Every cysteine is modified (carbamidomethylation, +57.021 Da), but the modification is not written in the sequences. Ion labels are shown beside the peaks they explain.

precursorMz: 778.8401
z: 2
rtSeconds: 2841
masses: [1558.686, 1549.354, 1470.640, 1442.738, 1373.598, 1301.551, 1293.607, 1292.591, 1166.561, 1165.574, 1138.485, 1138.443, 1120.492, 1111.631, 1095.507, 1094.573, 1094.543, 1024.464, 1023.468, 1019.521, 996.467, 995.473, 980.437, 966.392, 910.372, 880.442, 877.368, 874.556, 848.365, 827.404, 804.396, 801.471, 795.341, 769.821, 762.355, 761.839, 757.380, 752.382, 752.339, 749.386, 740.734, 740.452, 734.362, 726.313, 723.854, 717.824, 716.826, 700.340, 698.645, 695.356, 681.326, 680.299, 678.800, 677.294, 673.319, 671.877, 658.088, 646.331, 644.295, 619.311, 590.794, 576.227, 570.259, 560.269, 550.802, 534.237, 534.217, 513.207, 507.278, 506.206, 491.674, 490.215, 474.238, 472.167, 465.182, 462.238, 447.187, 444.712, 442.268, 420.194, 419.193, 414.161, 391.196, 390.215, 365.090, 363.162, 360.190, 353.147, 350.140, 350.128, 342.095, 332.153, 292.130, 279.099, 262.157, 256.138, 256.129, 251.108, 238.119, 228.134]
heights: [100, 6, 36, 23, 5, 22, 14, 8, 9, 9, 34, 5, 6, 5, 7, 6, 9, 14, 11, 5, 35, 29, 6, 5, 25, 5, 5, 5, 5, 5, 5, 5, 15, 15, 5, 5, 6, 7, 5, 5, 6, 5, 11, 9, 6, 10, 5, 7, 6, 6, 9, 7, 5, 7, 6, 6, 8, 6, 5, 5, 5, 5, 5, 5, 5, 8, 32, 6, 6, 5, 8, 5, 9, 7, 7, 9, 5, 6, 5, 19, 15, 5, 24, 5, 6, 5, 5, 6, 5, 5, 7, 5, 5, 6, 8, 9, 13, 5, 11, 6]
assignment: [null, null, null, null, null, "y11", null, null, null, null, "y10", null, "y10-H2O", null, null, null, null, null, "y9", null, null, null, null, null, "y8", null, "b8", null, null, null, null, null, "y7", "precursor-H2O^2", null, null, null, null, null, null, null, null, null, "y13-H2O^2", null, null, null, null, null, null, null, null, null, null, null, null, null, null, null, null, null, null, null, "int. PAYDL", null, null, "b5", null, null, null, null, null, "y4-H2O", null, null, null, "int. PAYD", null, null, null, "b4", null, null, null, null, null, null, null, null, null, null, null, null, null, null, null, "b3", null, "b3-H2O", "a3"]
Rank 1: SPAYDLDDSTETSR (prob. 0.90)
Theoretical neutral mass: 1555.6638 Da
Share of listed intensity explained: 24%
Backbone bonds with an ion: 6 of 13
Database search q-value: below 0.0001
Protein's organism: Schizosaccharomyces pombe
Residues whose order the peaks leave open: S1-A3, S9-R14
Probable second peptide in the scan: SGFVAVDQSTTQSTK, charge 2, m/z 778.38; its peaks: 292.130 is b3, 391.196 is b4, 462.238 is b5, 752.382 is y7, 880.442 is y8, 1165.574 is y11

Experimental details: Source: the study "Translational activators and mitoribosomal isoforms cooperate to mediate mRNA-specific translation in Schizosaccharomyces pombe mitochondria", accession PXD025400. Species of origin: Schizosaccharomyces pombe 927. Sample conditions: material: mitochondria; extract: anti-cMyc immunoprecipitate. The digesting enzyme was trypsin. The experiment used timsTOF Pro as its mass spectrometer.